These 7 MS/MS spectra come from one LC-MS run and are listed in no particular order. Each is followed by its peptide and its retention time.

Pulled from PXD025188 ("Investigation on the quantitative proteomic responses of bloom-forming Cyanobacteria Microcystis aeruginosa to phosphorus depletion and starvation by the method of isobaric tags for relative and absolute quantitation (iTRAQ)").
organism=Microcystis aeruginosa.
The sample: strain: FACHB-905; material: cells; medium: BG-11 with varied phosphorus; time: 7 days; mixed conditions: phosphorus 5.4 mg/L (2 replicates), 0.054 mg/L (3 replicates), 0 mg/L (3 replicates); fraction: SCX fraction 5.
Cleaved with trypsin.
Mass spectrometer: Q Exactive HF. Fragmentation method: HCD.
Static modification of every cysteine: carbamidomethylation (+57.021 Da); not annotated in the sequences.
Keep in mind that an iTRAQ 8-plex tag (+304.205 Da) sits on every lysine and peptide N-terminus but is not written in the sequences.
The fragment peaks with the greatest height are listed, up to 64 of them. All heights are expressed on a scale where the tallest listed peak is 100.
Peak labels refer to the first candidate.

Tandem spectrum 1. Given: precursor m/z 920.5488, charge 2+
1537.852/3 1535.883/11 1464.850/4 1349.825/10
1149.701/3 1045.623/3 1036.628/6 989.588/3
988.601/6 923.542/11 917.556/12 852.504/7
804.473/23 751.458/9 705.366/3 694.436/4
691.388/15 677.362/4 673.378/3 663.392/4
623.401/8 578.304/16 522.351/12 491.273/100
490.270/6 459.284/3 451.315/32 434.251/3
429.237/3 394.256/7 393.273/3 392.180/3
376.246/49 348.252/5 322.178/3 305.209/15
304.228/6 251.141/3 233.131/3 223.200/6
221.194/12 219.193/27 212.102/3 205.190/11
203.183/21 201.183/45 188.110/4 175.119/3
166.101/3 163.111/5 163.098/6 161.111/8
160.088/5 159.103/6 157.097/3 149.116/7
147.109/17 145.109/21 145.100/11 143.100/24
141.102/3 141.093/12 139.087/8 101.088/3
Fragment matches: 305.209 tag ion, 348.252 a1, 376.246 b1, 451.315 y1, 491.273 b2, 522.351 y2, 578.304 b3, 623.401 y3, 663.392 a4, 673.378 b4-H2O, 691.388 b4, 694.436 y4, 751.458 y5, 804.473 b5, 852.504 y6, 917.556 b6, 923.542 y7, 988.601 b7, 1036.628 y8, 1149.701 y9, 1349.825 y11, 1464.850 y12
Best hit: AN(+0.98)SIIIATGATAK - 0.99
Retention time: 24.2 min

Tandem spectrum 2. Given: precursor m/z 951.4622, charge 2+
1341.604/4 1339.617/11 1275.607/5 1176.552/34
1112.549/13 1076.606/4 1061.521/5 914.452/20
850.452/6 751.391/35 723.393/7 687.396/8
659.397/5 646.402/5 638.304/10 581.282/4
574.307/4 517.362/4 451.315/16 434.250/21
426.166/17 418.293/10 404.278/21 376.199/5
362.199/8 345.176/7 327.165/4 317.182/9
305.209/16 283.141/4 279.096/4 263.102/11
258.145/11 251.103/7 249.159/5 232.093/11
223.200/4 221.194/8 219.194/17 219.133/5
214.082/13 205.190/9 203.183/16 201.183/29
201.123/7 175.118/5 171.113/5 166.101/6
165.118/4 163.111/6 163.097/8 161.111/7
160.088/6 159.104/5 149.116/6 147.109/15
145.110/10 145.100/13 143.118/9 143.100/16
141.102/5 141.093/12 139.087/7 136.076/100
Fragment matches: 136.076 imm. Y, 201.123 y2-H2O, 214.082 internal-SSG-H2O, 219.133 y2, 232.093 internal-SSG, 258.145 y3-H2O, 305.209 tag ion, 345.176 y4-H2O, 426.166 internal-YFD, 434.250 b1, 574.307 b3-CH4SO, 581.282 b2, 638.304 b3, 687.396 b4-CH4SO, 723.393 a4, 751.391 b4, 850.452 b5-CH4SO, 914.452 b5, 1061.521 b6, 1112.549 b7-CH4SO, 1176.552 b7, 1275.607 b8-CH4SO, 1339.617 b8
Best hit: EM(+15.99)GIYFDYISSGLS - 0.99
Retention time: 41.8 min

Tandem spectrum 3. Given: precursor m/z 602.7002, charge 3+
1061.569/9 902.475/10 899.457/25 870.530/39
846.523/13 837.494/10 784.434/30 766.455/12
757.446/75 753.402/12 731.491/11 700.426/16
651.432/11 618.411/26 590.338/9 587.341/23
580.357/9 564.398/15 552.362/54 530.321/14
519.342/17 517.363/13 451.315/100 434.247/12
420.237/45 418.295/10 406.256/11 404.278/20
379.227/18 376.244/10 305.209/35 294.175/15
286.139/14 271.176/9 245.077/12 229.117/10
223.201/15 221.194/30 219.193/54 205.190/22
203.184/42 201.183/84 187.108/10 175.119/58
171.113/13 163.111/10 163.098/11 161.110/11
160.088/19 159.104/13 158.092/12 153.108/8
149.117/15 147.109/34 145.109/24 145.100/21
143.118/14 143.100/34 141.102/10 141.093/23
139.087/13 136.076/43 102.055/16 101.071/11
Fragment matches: 101.071 imm. Q, 286.139 internal-VAD, 305.209 tag ion, 451.315 y1, 530.321 b2, 552.362 y2, 587.341 b3, 651.432 y3, 700.426 b4, 757.446 b5, 766.455 y4, 837.494 y5, 870.530 b6
Best hit: PQGLGIVADVTK - 0.99
Retention time: 30.3 min

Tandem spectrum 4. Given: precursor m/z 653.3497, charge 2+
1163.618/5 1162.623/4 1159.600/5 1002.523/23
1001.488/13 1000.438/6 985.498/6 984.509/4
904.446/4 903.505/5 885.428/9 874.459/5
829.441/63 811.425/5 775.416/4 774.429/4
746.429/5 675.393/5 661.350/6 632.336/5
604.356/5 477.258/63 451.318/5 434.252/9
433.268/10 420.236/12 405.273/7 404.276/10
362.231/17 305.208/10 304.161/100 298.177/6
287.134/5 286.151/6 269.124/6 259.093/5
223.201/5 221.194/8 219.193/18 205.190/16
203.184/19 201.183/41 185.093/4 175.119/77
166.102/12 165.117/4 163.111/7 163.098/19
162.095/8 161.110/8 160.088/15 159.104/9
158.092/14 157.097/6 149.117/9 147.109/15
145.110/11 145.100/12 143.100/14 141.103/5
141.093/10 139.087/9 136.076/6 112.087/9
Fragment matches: 112.087 imm. R-NH3, 157.097 internal-PS-CO, 158.092 y1-NH3, 175.119 y1, 185.093 internal-PS, 286.151 y2-H2O, 287.134 y2-NH3, 298.177 internal-PSI, 304.161 y2, 362.231 b1, 477.258 b2, 661.350 b4, 746.429 a5, 774.429 b5, 811.425 y7-H2O, 829.441 y7, 1002.523 b7
Best hit: GDPSILDER - 0.99
Retention time: 21.0 min

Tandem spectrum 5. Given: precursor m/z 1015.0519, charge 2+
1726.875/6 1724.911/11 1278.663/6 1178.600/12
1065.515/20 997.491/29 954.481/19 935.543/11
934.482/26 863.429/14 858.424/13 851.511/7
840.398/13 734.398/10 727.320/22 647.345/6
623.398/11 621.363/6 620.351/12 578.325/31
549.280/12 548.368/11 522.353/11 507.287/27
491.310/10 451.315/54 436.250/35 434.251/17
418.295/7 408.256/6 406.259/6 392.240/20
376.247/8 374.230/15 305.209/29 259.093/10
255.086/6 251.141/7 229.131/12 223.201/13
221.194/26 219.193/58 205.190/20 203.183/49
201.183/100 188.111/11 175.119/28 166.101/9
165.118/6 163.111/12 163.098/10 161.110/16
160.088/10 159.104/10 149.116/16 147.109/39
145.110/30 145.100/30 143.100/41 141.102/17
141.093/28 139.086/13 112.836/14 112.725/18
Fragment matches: 305.209 tag ion, 392.240 b1, 451.315 y1, 491.310 b2, 522.353 y2, 620.351 b3, 623.398 y3, 734.398 b4, 851.511 y5, 863.429 b5, 934.482 b6, 1065.515 b7, 1178.600 b8, 1278.663 y9-NH3
Best hit: SVENEAMIVETAK - 0.99
Retention time: 26.9 min

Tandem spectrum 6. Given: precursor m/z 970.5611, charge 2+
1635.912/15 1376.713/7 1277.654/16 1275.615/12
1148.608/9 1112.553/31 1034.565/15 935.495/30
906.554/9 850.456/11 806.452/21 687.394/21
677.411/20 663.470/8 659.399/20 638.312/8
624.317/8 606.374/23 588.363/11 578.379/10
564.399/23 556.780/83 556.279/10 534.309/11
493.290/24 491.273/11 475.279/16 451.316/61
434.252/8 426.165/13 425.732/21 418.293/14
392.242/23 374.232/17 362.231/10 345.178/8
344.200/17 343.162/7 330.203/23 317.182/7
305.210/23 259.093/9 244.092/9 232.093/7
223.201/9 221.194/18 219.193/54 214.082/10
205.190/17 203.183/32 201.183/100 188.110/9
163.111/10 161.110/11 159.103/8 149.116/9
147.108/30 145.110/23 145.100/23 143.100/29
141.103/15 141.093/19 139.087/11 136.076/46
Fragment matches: 305.210 tag ion, 343.162 internal-Q(+0.98)VN, 392.242 b1, 451.316 y1, 475.279 b2-H2O, 493.290 b2, 564.399 y2, 578.379 a3, 588.363 b3-H2O, 606.374 b3, 659.399 b4-H2O, 663.470 y3, 677.411 b4, 806.452 b5, 906.554 y5, 935.495 b6, 1034.565 b7, 1148.608 b8, 1277.654 b9, 1376.713 b10
Best hit: STIAEQ(+0.98)VNEVLK - 0.99
Retention time: 36.8 min

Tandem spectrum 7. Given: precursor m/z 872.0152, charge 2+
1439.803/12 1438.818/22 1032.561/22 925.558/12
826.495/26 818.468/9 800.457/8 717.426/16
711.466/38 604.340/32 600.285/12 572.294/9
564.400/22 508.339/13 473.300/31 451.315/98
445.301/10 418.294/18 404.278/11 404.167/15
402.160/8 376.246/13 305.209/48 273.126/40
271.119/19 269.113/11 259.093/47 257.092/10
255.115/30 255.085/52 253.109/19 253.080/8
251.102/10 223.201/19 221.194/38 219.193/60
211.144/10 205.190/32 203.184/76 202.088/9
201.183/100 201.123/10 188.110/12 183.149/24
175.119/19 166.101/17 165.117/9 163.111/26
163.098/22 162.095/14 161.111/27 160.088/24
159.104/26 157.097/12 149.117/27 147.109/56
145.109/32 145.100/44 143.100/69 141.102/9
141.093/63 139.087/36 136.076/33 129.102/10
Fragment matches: 305.209 tag ion, 445.301 a2, 451.315 y1, 473.300 b2, 564.400 y2, 604.340 b3, 711.466 y3, 717.426 b4, 800.457 b5-H2O, 818.468 b5, 826.495 y4, 925.558 y5, 1032.561 b7
Best hit: PAMLTVDFLK - 0.99
Retention time: 42.4 min